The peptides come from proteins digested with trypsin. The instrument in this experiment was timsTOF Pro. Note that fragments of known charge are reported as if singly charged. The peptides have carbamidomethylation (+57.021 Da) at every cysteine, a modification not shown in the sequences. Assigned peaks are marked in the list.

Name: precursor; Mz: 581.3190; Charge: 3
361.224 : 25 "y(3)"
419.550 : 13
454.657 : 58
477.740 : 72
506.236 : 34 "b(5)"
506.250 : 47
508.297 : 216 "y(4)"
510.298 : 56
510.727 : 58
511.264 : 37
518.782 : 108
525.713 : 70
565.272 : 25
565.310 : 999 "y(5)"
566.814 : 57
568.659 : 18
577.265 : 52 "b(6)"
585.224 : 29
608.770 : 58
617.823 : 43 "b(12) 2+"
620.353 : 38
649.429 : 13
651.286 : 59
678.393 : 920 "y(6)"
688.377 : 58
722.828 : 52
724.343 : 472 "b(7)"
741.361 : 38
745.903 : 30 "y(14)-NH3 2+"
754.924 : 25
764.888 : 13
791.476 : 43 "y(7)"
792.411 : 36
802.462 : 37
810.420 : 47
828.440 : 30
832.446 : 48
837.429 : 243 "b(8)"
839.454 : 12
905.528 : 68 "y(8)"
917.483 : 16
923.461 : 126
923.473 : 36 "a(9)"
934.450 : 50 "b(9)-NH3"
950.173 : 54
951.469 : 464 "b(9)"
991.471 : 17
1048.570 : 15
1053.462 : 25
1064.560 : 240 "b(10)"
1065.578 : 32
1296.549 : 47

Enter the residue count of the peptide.
It has 16 residues.

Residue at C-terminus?
Arginine [R].

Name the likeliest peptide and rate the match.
{"PHPSSAFLNLIGFVSR": "99%"}

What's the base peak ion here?
m/z 565.310 corresponds to y(5), i.e. the last 5 residues (GFVSR), charge 1+.

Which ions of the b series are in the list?
b5, b6, b7, b8, b9, b10 and b12.